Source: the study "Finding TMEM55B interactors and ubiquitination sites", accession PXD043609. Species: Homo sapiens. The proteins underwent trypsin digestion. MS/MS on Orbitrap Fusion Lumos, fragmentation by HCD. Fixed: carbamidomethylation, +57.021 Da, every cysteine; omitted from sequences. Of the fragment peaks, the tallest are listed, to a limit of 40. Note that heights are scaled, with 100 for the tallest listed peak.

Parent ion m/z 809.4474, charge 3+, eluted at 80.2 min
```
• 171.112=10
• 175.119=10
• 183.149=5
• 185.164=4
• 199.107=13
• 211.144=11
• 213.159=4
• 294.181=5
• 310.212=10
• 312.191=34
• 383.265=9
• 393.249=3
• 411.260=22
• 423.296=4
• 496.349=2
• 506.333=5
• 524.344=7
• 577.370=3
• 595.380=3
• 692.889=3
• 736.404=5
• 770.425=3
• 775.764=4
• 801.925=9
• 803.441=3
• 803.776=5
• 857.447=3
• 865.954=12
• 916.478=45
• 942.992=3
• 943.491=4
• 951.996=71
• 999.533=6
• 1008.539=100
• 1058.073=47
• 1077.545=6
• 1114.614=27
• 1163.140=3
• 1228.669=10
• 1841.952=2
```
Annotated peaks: y1 = 175.119 | y10 = 1228.669 | y11²⁺ = 692.889 | y12²⁺ = 736.404 | y13²⁺ = 801.925 | y14²⁺ = 865.954 | y15²⁺ = 916.478 | y16²⁺ = 951.996 | y17²⁺ = 1008.539 | y18²⁺ = 1058.073 | y19²⁺ = 1114.614 | y20²⁺ = 1163.140 | y20³⁺ = 775.764 | b2 = 199.107 | b3 = 312.191 | b4 = 411.260 | b5 = 524.344 | b6 = 595.380 | y14-NH3²⁺ = 857.447 | y16-H2O²⁺ = 942.992 | y16-NH3²⁺ = 943.491 | y17-H2O²⁺ = 999.533 | b3-H2O = 294.181 | b4-H2O = 393.249 | b5-H2O = 506.333 | b6-H2O = 577.370 | a2 = 171.112 | a4 = 383.265 | a5 = 496.349 | parent-H2O³⁺ = 803.441 | parent-NH3³⁺ = 803.776 | internal-PL-CO = 183.149 | internal-LV-CO = 185.164 | internal-PL = 211.144 | internal-LV = 213.159 | internal-PLV = 310.212 | internal-PLVL = 423.296
Top hit: TPLVLATQMSRPTICQLLIDR
Match confidence: secure
Close rivals: none close
Calculated monoisotopic mass: 2425.3185 Da; Precursor mass error: +0.8 ppm; Matched intensity: 98%; Cleavages seen: 12 of 20; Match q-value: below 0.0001; From protein: Uveal autoantigen with coiled-coil domains and ankyrin repeats (UACA, Q9BZF9); Protein's organism: Homo sapiens; Precursor neutral mass: 2425.320 Da; Order not fixed by the main ion series: P12-D20